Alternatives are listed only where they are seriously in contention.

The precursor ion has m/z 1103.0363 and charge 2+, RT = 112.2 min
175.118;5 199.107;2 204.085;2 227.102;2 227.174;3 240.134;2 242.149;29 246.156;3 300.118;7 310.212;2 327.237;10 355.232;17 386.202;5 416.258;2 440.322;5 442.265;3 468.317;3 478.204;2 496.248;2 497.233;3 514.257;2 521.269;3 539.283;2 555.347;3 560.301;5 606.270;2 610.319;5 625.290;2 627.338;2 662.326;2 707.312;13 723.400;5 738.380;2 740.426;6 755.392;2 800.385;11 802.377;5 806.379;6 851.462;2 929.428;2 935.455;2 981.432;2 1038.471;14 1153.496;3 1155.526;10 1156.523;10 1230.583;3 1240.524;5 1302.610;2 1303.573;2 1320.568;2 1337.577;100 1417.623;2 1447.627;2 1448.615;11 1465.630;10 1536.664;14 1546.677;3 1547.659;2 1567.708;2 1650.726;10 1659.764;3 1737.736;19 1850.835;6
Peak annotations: 175.118: y1+, 227.174: int(LI), 242.149: b3+, 246.156: y2+, 300.118: int(PSD), 327.237: a4+, 355.232: b4+, 386.202: int(LSNA), 440.322: a5+, 468.317: b5+, 478.204: y4+, 555.347: b6+, 606.270: y5+, 707.312: y6+, 723.400: b8-NH3+, 740.426: b8+, 806.379: y7+, 851.462: b9-NH3+, 1038.471: y9+, 1153.496: y10+, 1240.524: y11+, 1320.568: y12-NH3+, 1337.577: y12+, 1447.627: y13-H2O+, 1448.615: y13-NH3+, 1465.630: y13+, 1536.664: y14+, 1650.726: y15+, 1737.736: y16+, 1850.835: y17+
Proposed peptide: GALILSNAQPSDTMVTQCEAR [secure]
PTMs: none
Chemical formula: C90H153N27O33S2
Calculated mass: 2204.0566 Da
Precursor mass error: +0.7 ppm
Matched intensity: 75%
Bond coverage: 16 of 20
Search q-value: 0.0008

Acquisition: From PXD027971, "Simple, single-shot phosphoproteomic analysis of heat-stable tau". The study covers Macaca mulatta and Rattus norvegicus. The sample: material: dorsolateral prefrontal cortex; time: 15.5 years of age; age group: young; extract: heat-stable fraction, total lysate (unenriched). Cleavage enzyme: trypsin. Mass spectrometer: Q Exactive.